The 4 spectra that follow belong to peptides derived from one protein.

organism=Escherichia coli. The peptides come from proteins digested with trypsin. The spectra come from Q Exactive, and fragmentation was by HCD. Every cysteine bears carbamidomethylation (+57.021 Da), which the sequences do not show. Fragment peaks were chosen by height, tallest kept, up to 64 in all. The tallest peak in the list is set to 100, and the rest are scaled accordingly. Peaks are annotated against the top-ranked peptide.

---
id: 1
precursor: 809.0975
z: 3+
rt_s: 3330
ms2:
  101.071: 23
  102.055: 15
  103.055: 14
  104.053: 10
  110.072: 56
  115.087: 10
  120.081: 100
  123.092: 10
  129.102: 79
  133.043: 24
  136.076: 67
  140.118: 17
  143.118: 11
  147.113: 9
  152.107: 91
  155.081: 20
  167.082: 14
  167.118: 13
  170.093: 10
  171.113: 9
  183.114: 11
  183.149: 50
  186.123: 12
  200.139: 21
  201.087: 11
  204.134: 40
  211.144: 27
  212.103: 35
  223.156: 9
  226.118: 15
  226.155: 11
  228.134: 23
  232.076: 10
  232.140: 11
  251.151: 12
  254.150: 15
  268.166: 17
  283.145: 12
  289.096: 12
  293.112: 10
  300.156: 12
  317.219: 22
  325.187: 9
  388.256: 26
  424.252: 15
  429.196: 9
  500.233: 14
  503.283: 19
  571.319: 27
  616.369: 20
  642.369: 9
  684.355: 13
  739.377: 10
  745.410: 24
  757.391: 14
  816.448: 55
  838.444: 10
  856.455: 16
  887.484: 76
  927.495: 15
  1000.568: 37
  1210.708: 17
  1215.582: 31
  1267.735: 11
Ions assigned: 147.113 is y1 +K | 204.134 is y2 +G | 317.219 is y3 +L | 388.256 is y4 +A | 503.283 is y5 +D | 616.369 is y6 +L | 745.410 is y7 +E | 816.448 is y8 +A | 887.484 is y9 +A | 1000.568 is y10 +L | 1210.708 is y12 +PL | 1267.735 is y13 +G | 171.113 is b2 +GI | 228.134 is b3 +G | 424.252 is b4 +K[+68.0262] | 571.319 is b5 +F | 757.391 is b7 +AD | 856.455 is b8 +V | 927.495 is b9 +A | 1215.582 is b12 +CAG | 129.102 is y1-H2O | 186.123 is y2-H2O | 739.377 is b7-H2O | 838.444 is b8-H2O | 143.118 is a2 | 200.139 is a3 | 155.081 is internal-GP | 183.149 is internal-PL-CO | 201.087 is internal-AE | 211.144 is internal-PL | 226.118 is internal-AGP | 226.155 is internal-GK[+68.0262]-CO | 232.076 is internal-AC | 254.150 is internal-GK[+68.0262] | 268.166 is internal-GPL | 289.096 is internal-CAG | 300.156 is internal-LDA | 429.196 is internal-AELD | 102.055 is E immonium | 120.081 is F immonium | 133.043 is C(cam) immonium
Rank 1: GIGK[+68.0262]FADVACAGPLLAAELDALGK - highly likely

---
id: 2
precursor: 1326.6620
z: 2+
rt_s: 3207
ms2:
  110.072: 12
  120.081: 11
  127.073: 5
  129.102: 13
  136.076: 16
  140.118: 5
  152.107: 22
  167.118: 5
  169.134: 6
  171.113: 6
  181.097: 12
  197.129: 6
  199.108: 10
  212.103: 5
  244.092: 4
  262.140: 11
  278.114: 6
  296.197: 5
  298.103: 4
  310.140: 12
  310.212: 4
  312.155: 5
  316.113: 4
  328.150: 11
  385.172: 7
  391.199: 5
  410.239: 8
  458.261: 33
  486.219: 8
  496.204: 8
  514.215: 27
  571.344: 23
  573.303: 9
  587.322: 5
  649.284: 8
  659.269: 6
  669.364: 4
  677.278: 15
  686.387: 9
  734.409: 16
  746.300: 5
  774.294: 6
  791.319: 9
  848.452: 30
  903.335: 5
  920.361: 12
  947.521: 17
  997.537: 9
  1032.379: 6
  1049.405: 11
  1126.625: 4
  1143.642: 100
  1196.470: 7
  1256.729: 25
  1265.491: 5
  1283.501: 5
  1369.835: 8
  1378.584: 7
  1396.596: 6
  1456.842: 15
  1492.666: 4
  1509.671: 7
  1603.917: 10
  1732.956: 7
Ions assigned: 262.140 is y2 +DK | 458.261 is y3 +K[+68.0262] | 571.344 is y4 +L | 734.409 is y5 +Y | 848.452 is y6 +N | 947.521 is y7 +V | 1143.642 is y9 +PV | 1256.729 is y10 +L | 1456.842 is y12 +SL | 1603.917 is y13 +F | 1732.956 is y14 +E | 199.108 is b2 +PT | 328.150 is b3 +E | 385.172 is b4 +G | 514.215 is b5 +E | 677.278 is b6 +Y | 791.319 is b7 +N | 920.361 is b8 +E | 1049.405 is b9 +E | 1196.470 is b10 +F | 1283.501 is b11 +S | 1396.596 is b12 +L | 1509.671 is b13 +L | 129.102 is y1-H2O | 1126.625 is y9-NH3 | 181.097 is b2-H2O | 310.140 is b3-H2O | 496.204 is b5-H2O | 659.269 is b6-H2O | 774.294 is b7-NH3 | 903.335 is b8-NH3 | 1032.379 is b9-NH3 | 1265.491 is b11-H2O | 1378.584 is b12-H2O | 171.113 is a2 | 486.219 is a5 | 649.284 is a6 | 169.134 is internal-PV-CO | 197.129 is internal-PV | 244.092 is internal-NE | 278.114 is internal-YN | 296.197 is internal-PVV | 298.103 is internal-EGE-H2O | 310.212 is internal-LK[+68.0262] | 312.155 is internal-K[+68.0262]D | 316.113 is internal-EGE | 391.199 is internal-NYL | 410.239 is internal-PVVN | 573.303 is internal-PVVNY | 587.322 is internal-NYLK[+68.0262] | 686.387 is internal-PVVNYL | 120.081 is F immonium | 136.076 is Y immonium
Rank 1: PTEGEYNEEFSLLPVVNYLK[+68.0262]DK - highly likely

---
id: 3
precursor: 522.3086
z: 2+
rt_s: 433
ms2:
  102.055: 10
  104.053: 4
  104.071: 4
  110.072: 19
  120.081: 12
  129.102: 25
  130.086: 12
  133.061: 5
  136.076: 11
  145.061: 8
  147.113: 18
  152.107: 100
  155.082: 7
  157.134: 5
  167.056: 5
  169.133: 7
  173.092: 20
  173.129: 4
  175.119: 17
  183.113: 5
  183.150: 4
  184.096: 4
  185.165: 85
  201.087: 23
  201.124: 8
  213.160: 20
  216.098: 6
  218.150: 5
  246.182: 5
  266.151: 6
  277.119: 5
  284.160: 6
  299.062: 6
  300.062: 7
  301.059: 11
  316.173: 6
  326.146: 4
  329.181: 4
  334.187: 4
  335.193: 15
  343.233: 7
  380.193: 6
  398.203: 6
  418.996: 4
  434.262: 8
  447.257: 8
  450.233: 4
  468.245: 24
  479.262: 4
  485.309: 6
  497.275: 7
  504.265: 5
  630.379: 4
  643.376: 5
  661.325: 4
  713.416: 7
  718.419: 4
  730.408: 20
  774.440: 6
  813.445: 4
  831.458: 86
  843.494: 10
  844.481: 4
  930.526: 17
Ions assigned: 147.113 is y1 +K | 335.193 is y3 +ST | 434.262 is y4 +V | 630.379 is y5 +K[+68.0262] | 774.440 is y7 +GS | 831.458 is y8 +G | 930.526 is y9 +V | 213.160 is b2 +IV | 129.102 is y1-H2O | 130.086 is y1-NH3 | 813.445 is y8-H2O | 185.165 is a2 | 398.203 is internal-GGSK[+68.0262]
Rank 1: IVGGSK[+68.0262]VSTK - highly likely

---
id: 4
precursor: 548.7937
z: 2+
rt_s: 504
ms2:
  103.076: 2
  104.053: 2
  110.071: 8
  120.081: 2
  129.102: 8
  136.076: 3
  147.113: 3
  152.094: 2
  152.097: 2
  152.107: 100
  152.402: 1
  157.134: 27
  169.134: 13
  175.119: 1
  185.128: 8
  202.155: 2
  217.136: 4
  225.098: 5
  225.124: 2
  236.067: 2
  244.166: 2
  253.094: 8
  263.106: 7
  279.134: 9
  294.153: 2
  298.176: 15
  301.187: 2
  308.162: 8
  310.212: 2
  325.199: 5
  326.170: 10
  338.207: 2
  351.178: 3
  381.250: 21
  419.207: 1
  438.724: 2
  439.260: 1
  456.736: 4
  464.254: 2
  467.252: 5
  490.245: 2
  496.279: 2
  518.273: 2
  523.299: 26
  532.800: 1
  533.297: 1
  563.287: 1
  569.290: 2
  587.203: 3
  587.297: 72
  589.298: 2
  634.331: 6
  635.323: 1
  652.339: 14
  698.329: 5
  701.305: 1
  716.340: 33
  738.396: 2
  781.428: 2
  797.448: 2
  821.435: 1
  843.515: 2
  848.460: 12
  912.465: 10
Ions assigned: 263.106 is y2 +PM[+15.9949] | 419.207 is y3 +R | 490.245 is y4 +A | 587.297 is y5 +P | 294.153 is y5(2+) | 716.340 is y6 +E | 912.465 is y7 +K[+68.0262] | 456.736 is y7(2+) | 185.128 is b2 +AL | 381.250 is b3 +K[+68.0262] | 523.299 is y5-CH4SO | 652.339 is y6-CH4SO | 698.329 is y6-H2O | 848.460 is y7-CH4SO | 157.134 is a2 | 325.199 is internal-PAR | 104.053 is M immonium
Rank 1: ALK[+68.0262]EPARPM[+15.9949] - highly likely

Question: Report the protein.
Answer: Phosphoglycerate kinase (pgk, Q8XD03).

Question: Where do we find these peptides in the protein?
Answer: PTEGEYNEEFSLLPVVNYLKDK (63-84), GIGKFADVACAGPLLAAELDALGK (153-176), ALKEPARPM (177-185), IVGGSKVSTK (188-197).

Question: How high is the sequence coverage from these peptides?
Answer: Out of 387 residues, 65; that is 17%.